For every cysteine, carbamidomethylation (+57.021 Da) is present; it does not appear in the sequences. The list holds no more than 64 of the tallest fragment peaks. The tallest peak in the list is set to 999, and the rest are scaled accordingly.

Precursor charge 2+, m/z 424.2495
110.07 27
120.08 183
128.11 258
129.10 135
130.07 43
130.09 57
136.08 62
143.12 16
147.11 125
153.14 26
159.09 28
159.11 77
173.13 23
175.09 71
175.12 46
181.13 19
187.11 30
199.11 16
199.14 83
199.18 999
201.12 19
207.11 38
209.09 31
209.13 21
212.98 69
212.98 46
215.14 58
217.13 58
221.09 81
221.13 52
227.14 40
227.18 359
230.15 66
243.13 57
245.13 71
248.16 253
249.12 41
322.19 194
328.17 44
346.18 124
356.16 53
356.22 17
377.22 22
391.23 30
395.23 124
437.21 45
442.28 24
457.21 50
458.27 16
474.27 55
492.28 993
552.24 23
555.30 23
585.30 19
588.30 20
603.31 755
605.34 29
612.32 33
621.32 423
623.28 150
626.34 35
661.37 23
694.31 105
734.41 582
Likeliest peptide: LLEPFTK (confidence 50%) / ILEPFTK (confidence 50%)
These differ only by I and L, which have the same mass.
Precursor neutral mass: 846.484 Da
Fragment matches for the first candidate: 147.11 (y1); 248.16 (y2); 395.23 (y3); 492.28 (y4); 621.32 (y5); 734.41 (y6); 227.18 (b2); 356.22 (b3); 129.10 (y1-H2O); 130.09 (y1-NH3); 230.15 (y2-H2O); 377.22 (y3-H2O); 474.27 (y4-H2O); 603.31 (y5-H2O); 199.18 (a2); 215.14 (internal LE-CO); 217.13 (internal PF-CO); 221.13 (internal FT-CO); 243.13 (internal LE); 245.13 (internal PF); 249.12 (internal FT); 328.17 (internal PFT-H2O); 346.18 (internal PFT); 120.08 (immonium F)

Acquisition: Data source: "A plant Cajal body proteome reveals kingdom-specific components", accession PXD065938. Derived from Nicotiana benthamiana. The sample: material: leaf; extract: streptavidin-enriched biotinylated proteins; treatment: biotin labelling; method: Q Exactive HF, top7; pooled peak list. Digestion was done with trypsin. Processing: isotope clusters collapsed and converted to charge 1; other peaks left as measured.